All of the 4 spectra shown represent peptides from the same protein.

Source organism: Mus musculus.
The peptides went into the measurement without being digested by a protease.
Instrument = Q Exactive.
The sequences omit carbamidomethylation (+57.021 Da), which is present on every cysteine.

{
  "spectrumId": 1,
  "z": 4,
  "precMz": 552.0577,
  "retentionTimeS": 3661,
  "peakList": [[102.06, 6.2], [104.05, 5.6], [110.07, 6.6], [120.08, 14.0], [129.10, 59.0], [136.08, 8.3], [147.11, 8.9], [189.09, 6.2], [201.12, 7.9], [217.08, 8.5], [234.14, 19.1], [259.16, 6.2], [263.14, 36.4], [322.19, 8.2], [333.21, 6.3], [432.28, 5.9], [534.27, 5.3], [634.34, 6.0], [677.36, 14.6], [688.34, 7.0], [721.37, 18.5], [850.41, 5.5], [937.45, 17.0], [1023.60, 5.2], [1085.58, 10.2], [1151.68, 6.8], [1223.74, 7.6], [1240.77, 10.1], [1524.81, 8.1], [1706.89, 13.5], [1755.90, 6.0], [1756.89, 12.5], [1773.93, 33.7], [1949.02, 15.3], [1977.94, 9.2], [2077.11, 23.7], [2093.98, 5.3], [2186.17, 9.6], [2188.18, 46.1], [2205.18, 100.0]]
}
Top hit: KKIETRDGKLVSESSDVVSK
Probability correct: 99%
Explained peaks: 102.06: Imm-E | 129.10: b2 2+ | 147.11: y1 | 189.09: internal SE-CO | 217.08: internal SE | 234.14: y2 | 333.21: y3 | 432.28: y4 | 634.34: y6 | 721.37: y7 | 850.41: y8 | 937.45: y9 | 1706.89: y16 | 1756.89: b16-NH3 | 1773.93: b16 | 1949.02: y18 | 2077.11: y19

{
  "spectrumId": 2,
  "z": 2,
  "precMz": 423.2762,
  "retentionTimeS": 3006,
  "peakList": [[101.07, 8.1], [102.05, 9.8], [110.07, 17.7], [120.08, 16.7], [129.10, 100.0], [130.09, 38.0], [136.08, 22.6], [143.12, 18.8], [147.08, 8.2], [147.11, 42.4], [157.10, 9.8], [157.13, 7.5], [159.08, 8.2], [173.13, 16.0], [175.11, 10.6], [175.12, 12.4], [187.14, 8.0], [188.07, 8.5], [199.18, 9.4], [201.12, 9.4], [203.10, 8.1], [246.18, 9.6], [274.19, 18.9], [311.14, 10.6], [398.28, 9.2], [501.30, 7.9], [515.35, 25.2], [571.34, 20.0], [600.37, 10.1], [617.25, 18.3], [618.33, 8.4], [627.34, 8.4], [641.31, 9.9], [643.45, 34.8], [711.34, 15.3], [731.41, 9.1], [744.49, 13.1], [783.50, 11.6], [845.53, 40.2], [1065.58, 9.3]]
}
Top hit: TTKAVVVK
Probability correct: 99%
Explained peaks: 129.10: y1-H2O | 130.09: y1-NH3 | 147.11: y1 | 175.11: a2 | 203.10: b2 | 246.18: y2 | 398.28: internal KAVV | 501.30: b5 | 515.35: y5 | 600.37: b6 | 643.45: y6 | 744.49: y7

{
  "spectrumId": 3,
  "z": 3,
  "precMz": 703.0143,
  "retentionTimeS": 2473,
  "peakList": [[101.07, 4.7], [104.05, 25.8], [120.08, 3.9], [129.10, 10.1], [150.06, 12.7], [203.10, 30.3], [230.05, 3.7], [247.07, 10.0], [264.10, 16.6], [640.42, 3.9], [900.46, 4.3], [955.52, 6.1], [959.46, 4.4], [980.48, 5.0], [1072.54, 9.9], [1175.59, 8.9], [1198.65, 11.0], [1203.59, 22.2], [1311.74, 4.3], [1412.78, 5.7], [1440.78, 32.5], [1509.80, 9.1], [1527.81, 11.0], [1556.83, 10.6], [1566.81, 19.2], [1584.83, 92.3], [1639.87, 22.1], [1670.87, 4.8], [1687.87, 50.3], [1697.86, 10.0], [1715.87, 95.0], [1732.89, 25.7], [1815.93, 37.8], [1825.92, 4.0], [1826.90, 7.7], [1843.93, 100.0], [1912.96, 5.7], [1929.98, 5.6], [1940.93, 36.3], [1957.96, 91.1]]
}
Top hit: RKLLEGEESRLESGMQNM
Probability correct: 99%
Explained peaks: 104.05: Imm-M | 150.06: y1 | 247.07: y2-NH3 | 264.10: y2 | 640.42: b5 | 955.52: b8 | 1198.65: b10 | 1311.74: b11 | 1412.78: a12 | 1440.78: b12 | 1509.80: b13-H2O | 1527.81: b13 | 1556.83: a14 | 1566.81: b14-H2O | 1584.83: b14 | 1687.87: a15 | 1697.86: b15-H2O | 1715.87: b15 | 1815.93: a16 | 1825.92: b16-H2O | 1826.90: b16-NH3 | 1843.93: b16 | 1929.98: a17 | 1940.93: b17-NH3 | 1957.96: b17

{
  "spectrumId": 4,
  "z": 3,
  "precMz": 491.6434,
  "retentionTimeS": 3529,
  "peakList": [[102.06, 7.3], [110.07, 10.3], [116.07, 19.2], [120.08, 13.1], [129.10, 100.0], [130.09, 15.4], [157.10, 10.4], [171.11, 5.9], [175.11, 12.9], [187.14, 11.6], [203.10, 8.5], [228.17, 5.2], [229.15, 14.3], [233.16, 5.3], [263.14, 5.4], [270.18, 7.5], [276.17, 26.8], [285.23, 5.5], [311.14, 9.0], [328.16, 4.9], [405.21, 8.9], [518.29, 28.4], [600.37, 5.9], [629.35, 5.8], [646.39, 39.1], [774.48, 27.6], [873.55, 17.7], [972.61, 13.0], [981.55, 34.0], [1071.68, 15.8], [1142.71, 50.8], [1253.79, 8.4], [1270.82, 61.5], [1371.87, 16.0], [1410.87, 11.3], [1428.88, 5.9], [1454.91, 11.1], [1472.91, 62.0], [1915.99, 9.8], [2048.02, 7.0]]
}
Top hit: TTKAVVVKKIETR
Probability correct: 99%
Explained peaks: 102.06: Imm-E | 157.10: b3-H2O 2+ | 171.11: internal AV | 175.11: a2 | 203.10: b2 | 228.17: internal VK | 270.18: internal AVV | 276.17: y2 | 405.21: y3 | 518.29: y4 | 600.37: b6 | 629.35: y5-NH3 | 646.39: y5 | 774.48: y6 | 873.55: y7 | 972.61: y8 | 1071.68: y9 | 1253.79: y11-NH3 | 1270.82: y11 | 1371.87: y12 | 1472.91: precursor

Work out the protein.
Keratin, type II cytoskeletal 8 (Krt8, P11679).

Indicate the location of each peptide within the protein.
RKLLEGEESRLESGMQNM (398-415), TTKAVVVK (464-471), TTKAVVVKKIETR (464-476), KKIETRDGKLVSESSDVVSK (471-490).

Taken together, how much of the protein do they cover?
The coverage comes to 45 of 490 residues, or 9%.